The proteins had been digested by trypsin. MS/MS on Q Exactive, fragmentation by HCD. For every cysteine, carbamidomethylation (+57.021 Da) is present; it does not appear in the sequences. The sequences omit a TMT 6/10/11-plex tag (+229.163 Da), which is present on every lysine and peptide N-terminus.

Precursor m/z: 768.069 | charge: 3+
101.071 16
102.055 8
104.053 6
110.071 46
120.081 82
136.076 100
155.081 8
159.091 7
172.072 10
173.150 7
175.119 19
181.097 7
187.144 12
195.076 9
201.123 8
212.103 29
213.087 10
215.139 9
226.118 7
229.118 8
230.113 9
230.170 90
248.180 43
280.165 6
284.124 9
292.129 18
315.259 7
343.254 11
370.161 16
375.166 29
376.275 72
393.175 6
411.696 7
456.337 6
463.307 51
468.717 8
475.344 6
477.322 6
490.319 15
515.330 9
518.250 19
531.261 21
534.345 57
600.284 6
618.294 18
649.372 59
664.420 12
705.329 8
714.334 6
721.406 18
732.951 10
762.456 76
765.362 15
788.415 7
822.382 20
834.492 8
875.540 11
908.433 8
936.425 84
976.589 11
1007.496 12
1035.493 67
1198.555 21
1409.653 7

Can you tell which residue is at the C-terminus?
K, lysine.

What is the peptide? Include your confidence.
- EGDSFGNVYQTIIDASK (0.99)

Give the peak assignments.
imm Q	101.071
imm E	102.055
imm F	120.081
imm Y	136.076
GN internal	172.072
TI-CO internal	187.144
ID-CO internal	201.123
QT-H2O internal	212.103
TI internal	215.139
ID internal	229.118
QT internal	230.113
intact tag	230.170
YQ internal	292.129
YQT-H2O internal	375.166
y1	376.275
YQT internal	393.175
y2	463.307
b3	531.261
y3	534.345
b4-H2O	600.284
b4	618.294
y4	649.372
y5	762.456
b5	765.362
b6	822.382
y6	875.540
a7	908.433
b7	936.425
y7	976.589
a8	1007.496
b8	1035.493
b9	1198.555
b11-H2O	1409.653

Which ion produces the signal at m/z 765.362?
m/z: 765.362 | Ion: b5 | Description: the first 5 residues (EGDSF), charge 1+

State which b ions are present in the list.
b3, b4, b5, b6, b7, b8 and b9.

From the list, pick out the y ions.
y1, y2, y3, y4, y5, y6 and y7.

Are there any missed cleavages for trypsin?
Missed sites: 0.